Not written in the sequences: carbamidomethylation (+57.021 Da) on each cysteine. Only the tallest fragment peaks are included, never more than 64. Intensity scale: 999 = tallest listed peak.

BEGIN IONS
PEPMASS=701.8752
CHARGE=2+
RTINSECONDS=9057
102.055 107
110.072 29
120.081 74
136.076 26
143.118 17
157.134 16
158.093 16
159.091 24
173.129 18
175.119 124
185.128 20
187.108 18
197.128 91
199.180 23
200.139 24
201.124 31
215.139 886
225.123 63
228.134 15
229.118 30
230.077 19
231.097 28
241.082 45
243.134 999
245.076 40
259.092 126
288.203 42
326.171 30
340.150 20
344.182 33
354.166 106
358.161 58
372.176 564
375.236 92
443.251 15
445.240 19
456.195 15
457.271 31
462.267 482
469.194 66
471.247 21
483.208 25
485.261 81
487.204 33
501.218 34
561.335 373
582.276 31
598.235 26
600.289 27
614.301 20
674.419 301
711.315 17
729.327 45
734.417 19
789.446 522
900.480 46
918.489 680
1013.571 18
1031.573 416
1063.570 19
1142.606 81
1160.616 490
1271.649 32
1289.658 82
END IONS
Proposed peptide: LEELEN(+0.98)LVSSLR
How sure: 99%
Other possibilities: none found
PTMs: deamidation on N6
Explained intensity: 91%
Cleavages seen: 11 of 11
From protein: Tenascin (TNC, P24821)
Organism: Homo sapiens
Observed mass: 1401.736 Da
Order taken from the database: none
What each peak is: {"E immonium": 102.055, "y1-17": 158.093, "internal-SL-28": 173.129, "y1": 175.119, "internal-VS": 187.108, "internal-SL": 201.124, "a2": 215.139, "b2-18": 225.123, "internal-N(+0.98)L": 229.118, "internal-EE-28": 231.097, "internal-EE-18": 241.082, "b2": 243.134, "internal-EN(+0.98)": 245.076, "internal-EE": 259.092, "y2": 288.203, "internal-LEN(+0.98)-18": 340.150, "a3": 344.182, "b3-18": 354.166, "internal-LEN(+0.98)": 358.161, "b3": 372.176, "y3": 375.236, "y4-17": 445.240, "y4": 462.267, "internal-LEN(+0.98)L": 471.247, "b4": 485.261, "internal-ELEN(+0.98)": 487.204, "internal-EELE": 501.218, "y5": 561.335, "b5": 614.301, "y6": 674.419, "b6-18": 711.315, "b6": 729.327, "y7": 789.446, "y8-18": 900.480, "y8": 918.489, "y9-18": 1013.571, "y9": 1031.573, "y10-18": 1142.606, "y10": 1160.616, "y11-18": 1271.649, "y11": 1289.658}

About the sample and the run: Sample: Homo sapiens. Sample conditions: material: formalin-fixed paraffin-embedded tumor tissue; clinical group: diffuse large B-cell lymphoma; mixed: patient tumor and super-SILAC cell line standard; extract: tryptic peptides, strong anion exchange fractionation. Proteins were cut into peptides with trypsin. The spectra were recorded with HCD fragmentation.